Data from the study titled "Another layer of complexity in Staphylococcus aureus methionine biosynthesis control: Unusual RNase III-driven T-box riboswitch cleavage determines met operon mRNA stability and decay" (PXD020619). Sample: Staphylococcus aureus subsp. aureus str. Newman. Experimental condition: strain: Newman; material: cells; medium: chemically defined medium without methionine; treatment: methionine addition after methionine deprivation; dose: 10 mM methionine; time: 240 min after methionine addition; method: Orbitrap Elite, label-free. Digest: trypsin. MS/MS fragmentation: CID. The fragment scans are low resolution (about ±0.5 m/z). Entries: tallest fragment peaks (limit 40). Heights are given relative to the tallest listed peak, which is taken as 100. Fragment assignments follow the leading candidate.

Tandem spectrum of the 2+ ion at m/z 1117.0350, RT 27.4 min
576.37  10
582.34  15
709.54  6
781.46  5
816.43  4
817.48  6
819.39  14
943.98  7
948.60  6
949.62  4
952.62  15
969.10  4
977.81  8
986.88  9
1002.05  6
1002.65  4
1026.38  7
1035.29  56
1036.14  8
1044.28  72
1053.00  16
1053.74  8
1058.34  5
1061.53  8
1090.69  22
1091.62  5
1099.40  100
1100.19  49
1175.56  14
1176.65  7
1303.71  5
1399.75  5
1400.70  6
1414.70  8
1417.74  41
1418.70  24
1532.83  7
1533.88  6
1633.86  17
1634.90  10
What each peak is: 576.37 -> y5, 582.34 -> b6-H2O, 709.54 -> y12^2+, 816.43 -> b8, 817.48 -> y14^2+, 819.39 -> y7, 948.60 -> y8, 949.62 -> y8 iso1, 952.62 -> y17^2+, 1002.05 -> y18^2+, 1044.28 -> b19^2+, 1053.00 -> y19^2+, 1061.53 -> y9, 1175.56 -> y10, 1176.65 -> y10 iso1, 1303.71 -> y11, 1399.75 -> y12-H2O, 1400.70 -> y12-NH3, 1414.70 -> b13, 1417.74 -> y12, 1418.70 -> y12 iso1, 1532.83 -> y13, 1533.88 -> y13 iso1, 1633.86 -> y14, 1634.90 -> y14 iso1
Top hit: ETVGNVTDNKNLENEGKEDK 0.99
Mods: none | Elemental formula: C90H149N27O39 | Precursor error: +2.2 ppm | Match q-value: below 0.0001 | Protein match: UPF0337 protein SAV0840 (SAV0840, Q99VG5) | Organism: Staphylococcus aureus | Precursor neutral mass: 2232.055 Da | Order taken from the database: G4-V6, N14-E15, G16-D19